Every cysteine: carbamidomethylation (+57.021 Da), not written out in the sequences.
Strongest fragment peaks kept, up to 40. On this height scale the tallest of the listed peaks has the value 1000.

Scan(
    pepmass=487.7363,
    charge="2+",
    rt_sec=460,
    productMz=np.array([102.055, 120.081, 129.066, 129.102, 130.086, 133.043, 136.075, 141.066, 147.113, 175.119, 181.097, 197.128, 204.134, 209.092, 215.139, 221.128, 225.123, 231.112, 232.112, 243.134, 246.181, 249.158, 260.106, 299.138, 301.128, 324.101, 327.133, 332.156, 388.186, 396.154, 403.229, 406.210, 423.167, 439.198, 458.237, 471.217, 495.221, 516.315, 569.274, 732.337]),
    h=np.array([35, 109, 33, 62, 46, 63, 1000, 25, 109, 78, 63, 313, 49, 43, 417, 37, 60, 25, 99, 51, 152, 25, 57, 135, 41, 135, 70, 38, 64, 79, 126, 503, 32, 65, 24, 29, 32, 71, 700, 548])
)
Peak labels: a1 102.055; y1-H2O 129.102; y1-NH3 130.086; immonium C(cam) 133.043; immonium Y 136.075; y1 147.113; a2 215.139; b2-H2O 225.123; int CV-CO 232.112; b2 243.134; y2 246.181; int CV 260.106; int YY-CO 299.138; int YC 324.101; int YY 327.133; b3-H2O 388.186; y3 406.210; int YCV 423.167; y4 569.274; y5 732.337
Hits:
1. ELYYCVK, 0.99
Modifications: only the fixed ones
Bonds covered: 5 of 6
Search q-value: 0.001
Measured neutral mass: 973.458 Da
Residues whose order the peaks leave open: E1-L2

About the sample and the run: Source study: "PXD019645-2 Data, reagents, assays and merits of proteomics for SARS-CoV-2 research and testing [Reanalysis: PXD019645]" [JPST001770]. Digestion protease: trypsin. The data come from Orbitrap Fusion Lumos.